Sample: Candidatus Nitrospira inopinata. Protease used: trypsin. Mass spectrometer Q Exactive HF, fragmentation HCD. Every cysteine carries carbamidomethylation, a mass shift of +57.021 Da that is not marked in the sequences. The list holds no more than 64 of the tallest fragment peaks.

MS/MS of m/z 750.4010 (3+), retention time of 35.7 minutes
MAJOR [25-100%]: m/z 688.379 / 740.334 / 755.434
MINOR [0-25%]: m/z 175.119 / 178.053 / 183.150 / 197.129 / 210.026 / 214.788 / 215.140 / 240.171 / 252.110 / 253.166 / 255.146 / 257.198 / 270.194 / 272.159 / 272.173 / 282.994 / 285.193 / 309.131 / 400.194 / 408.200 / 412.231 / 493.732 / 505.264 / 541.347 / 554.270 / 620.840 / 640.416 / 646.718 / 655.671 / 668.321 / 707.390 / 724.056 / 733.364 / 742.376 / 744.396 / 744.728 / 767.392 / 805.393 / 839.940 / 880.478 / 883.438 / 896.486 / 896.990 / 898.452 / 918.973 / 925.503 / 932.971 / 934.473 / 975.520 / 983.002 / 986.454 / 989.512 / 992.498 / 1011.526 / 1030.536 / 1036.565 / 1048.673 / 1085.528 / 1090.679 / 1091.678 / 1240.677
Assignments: 175.119 [y1], 272.173 [y2], 541.347 [y5], 640.416 [y6], 1030.536 [y9], 1240.677 [y11], 620.840 [y11++], 755.434 [y13++], 896.990 [y16++], 925.503 [y17++], 688.379 [y19+++], 400.194 [b4], 554.270 [b6], 740.334 [b8], 505.264 [b10++], 805.393 [b15++], 883.438 [b17++], 932.971 [b18++], 989.512 [b19++], 255.146 [y2-NH3], 992.498 [b10-NH3], 744.396 [prec-H2O+++], 744.728 [prec-NH3+++], 197.129 [int. IT-H2O], 215.140 [int. IT], 270.194 [int. IR]
Possible peptides:
1) ADGRGPADIRPITCEVGVLPR, firm
PTMs: only the fixed ones
Precursor error: +2.9 ppm
Protein: Polyribonucleotide nucleotidyltransferase (pnp, A0A0S4KMU0)
Position in protein: 314-334
Taxon: Candidatus Nitrospira
Stretches of unproven order: A1-D2, G3-R4, A7-D8, I9-R10, P11-I12, T13-E15